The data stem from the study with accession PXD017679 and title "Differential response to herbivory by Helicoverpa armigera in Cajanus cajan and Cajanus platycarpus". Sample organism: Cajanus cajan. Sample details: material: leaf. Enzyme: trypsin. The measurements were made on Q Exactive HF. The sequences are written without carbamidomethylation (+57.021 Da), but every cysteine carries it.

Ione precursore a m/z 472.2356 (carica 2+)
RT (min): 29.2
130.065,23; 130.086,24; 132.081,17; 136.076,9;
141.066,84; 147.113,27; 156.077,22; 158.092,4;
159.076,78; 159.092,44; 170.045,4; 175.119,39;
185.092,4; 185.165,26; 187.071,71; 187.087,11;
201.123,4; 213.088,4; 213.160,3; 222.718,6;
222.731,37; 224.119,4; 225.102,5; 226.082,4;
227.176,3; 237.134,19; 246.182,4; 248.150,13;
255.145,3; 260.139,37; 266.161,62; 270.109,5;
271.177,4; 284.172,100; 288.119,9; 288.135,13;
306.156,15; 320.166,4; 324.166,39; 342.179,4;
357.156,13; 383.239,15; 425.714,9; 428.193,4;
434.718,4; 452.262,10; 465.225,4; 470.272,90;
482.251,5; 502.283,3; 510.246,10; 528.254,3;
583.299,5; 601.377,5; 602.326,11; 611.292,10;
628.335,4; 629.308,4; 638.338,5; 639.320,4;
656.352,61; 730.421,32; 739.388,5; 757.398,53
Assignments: [(147.113, "y1 +K"), (284.172, "y2 +H"), (383.239, "y3 +V"), (470.272, "y4 +S"), (656.352, "y5 +W"), (757.398, "y6 +T"), (187.071, "b2 +GE"), (288.119, "b3 +T"), (130.086, "y1-NH3"), (266.161, "y2-H2O"), (452.262, "y4-H2O"), (638.338, "y5-H2O"), (639.320, "y5-NH3"), (320.166, "y5-NH3 2+"), (739.388, "y6-H2O"), (434.718, "y7-H2O 2+"), (270.109, "b3-H2O"), (159.076, "a2"), (237.134, "internal VH"), (260.139, "internal TW-CO"), (288.135, "internal TW"), (306.156, "internal SVH-H2O"), (324.166, "internal SVH"), (510.246, "internal WSVH"), (159.092, "Imm-W")]
Shortlist:
* GETWSVHK (0.99)
Formula: C42H62N12O13
Monoisotopic mass: 942.4559 Da
Precursor mass error: +0.8 ppm
Explained intensity: 64%
Stretches of unproven order: G1-E2